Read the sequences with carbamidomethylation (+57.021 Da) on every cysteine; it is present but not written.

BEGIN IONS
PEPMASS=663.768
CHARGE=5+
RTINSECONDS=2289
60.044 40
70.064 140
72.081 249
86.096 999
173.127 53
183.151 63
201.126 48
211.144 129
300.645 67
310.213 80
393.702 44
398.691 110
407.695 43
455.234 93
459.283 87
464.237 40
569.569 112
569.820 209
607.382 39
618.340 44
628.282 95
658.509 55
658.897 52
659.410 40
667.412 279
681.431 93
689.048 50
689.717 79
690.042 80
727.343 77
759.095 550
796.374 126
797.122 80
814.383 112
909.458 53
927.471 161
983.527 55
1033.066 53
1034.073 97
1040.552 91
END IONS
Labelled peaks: imm. S at 60.044; imm. P at 70.064; imm. V at 72.081; imm. L/I at 86.096; int. IP-CO at 183.151; int. IP at 211.144; int. PIV at 310.213; b8-H2O^2+ at 398.691; b8^2+ at 407.695; b9-H2O^2+ at 455.234; b9^2+ at 464.237; b6 at 628.282; y17^3+ at 689.048; b7 at 727.343; y19^3+ at 759.095; b8-H2O at 796.374; b8 at 814.383; b9-H2O at 909.458; b9 at 927.471; y16^2+ at 983.527; y17^2+ at 1033.066; b10 at 1040.552
Proposed peptide: NHYGGVVSLIPIVLDLMKEWIAHSEKLPR (good)
Theoretical neutral mass: 3313.8009 Da | Share of listed intensity explained: 69% | Cleavages seen: 7 of 28 | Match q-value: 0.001 | Protein: Sperm acrosome associated 9 (SPACA9, F6V308) | Neutral mass: 3313.804 Da

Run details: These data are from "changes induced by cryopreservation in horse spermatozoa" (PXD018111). Organism of origin: Equus caballus. Conditions of this sample: material: spermatozoa; method: UHPLC-Q-TOF MS/MS, positive mode. Enzyme: trypsin. Fragmentation: CID.